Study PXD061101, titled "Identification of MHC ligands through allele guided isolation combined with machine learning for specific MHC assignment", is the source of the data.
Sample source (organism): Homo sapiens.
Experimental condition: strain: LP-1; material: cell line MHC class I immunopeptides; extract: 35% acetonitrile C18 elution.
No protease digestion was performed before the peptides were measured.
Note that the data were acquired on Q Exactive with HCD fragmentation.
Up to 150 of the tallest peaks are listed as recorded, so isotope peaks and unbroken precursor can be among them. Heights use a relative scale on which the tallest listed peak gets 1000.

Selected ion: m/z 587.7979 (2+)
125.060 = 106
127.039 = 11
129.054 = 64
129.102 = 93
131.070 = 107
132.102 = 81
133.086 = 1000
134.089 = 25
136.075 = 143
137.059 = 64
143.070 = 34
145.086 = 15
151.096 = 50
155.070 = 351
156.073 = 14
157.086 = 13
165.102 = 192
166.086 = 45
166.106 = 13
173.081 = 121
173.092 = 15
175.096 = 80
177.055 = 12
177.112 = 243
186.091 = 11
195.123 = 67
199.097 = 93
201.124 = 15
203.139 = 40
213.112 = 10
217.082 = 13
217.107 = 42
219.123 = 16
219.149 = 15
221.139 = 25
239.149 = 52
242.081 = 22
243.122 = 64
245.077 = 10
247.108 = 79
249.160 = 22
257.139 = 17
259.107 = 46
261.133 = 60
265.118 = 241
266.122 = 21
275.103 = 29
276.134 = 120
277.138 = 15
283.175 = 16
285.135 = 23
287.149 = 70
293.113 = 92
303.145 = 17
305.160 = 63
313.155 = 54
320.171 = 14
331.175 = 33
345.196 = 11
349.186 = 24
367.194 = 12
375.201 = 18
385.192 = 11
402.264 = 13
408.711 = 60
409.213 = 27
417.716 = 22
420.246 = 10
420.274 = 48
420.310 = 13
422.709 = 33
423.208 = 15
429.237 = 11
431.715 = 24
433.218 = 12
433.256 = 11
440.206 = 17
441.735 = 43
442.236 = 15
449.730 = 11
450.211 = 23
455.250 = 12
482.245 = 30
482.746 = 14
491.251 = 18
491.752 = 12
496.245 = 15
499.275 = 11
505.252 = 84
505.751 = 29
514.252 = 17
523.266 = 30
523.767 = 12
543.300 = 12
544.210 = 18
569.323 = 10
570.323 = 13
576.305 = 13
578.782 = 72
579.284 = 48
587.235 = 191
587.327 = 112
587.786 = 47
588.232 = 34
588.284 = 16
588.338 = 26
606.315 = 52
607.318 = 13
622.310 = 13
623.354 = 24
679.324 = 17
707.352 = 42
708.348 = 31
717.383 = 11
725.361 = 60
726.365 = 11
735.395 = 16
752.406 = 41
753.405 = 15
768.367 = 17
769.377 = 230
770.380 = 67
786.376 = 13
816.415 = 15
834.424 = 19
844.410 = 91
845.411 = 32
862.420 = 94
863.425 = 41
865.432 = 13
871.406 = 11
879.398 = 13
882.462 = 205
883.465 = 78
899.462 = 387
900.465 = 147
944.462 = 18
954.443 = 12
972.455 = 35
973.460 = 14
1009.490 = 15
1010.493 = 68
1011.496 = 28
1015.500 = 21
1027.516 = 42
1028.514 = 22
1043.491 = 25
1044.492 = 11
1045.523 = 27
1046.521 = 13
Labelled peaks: 132.102 y1, 203.139 y2, 623.354 y5, 899.462 y7, 1027.516 y8, 276.134 b2, 871.406 b6, 972.455 b7, 1043.491 b8, 1010.493 y8-NH3, 259.107 b2-NH3, 954.443 b7-H2O, 944.462 a7, 1015.500 a8, 136.075 imm Y, 277.138 b2 iso1, 900.465 y7 iso1, 973.460 b7 iso1, 1011.496 y8-NH3 iso1, 1028.514 y8 iso1, 1044.492 b8 iso1
Interpretation: FQFERYTAL
Match probability: 0.99
Modified residues: none
Chemical formula: C56H79N13O15
Calculated monoisotopic mass: 1173.5819 Da
Precursor mass error: -0.5 ppm
Matched intensity: 16%
Backbone bonds with an ion: 6 of 8
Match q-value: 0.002
From protein: E3 ubiquitin-protein ligase UBR2 (UBR2, Q8IWV8)
Position in protein: 458-466
Order not fixed by the main ion series: F3-E4, R5-Y6